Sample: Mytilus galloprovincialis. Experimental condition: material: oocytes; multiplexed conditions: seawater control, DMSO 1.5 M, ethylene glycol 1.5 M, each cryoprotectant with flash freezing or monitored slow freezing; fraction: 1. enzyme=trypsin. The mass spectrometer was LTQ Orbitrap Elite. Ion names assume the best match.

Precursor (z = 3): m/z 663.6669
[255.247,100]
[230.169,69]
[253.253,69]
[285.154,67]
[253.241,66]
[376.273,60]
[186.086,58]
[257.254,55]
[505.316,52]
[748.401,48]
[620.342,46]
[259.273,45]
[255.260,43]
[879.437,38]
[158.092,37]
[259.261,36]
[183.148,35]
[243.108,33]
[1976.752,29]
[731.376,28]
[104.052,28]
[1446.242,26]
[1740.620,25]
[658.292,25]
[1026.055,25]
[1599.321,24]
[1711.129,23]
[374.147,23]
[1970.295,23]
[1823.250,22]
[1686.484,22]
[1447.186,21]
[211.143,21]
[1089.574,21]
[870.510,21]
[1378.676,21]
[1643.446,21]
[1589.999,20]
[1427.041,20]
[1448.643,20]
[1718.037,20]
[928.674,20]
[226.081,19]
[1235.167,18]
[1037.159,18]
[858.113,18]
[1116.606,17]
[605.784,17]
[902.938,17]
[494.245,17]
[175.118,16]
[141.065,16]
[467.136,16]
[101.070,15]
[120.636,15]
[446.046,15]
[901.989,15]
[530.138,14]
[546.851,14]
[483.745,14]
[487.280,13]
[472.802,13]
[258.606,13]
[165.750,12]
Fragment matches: 376.27 y(1); 505.32 y(2); 620.34 y(3); 748.40 y(4); 879.44 y(5); 1089.57 y(7); 186.09 b(2); 285.15 b(3); 658.29 b(6); 731.38 y(4)-NH3; 158.09 a(2); 374.15 internal MNQ; 101.07 immonium Q; 104.05 immonium M; 230.17 whole tag
Candidates, best first:
#1 NAVMNQLEPIMQDEK[+229.1629] (99%)
Modifications: a TMT 6/10/11-plex tag on K15; Chemical formula: C81[13C]4H142N21[15N]O28S2; Precursor mass error: -6.1 ppm; Backbone bonds with an ion: 9 of 14; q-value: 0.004; Source protein: VWFD domain-containing protein (MGAL_10B075027, A0A8B6DL53); Species: Mytilus galloprovincialis